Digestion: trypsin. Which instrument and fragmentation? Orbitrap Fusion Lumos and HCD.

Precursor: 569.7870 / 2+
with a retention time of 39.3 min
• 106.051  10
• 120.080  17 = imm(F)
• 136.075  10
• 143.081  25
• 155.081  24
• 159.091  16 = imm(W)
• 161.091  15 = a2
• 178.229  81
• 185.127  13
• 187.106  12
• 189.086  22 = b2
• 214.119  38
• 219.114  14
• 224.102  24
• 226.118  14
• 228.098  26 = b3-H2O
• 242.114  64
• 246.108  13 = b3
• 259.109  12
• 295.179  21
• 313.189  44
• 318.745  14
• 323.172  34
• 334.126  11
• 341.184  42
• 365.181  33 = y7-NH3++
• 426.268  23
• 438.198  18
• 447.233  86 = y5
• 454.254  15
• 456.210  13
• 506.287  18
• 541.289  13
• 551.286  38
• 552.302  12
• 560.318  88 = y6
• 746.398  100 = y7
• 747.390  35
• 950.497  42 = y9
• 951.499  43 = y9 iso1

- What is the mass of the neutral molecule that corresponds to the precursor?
  In daltons, 1137.559, from (m/z − 1.00728) × 2.

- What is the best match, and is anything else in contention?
  STGFWLGSAGR
Probability correct: 0.99

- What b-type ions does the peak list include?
  b2 and b3.

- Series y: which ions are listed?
  y5, y6, y7 and y9.

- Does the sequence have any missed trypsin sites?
  No site was missed.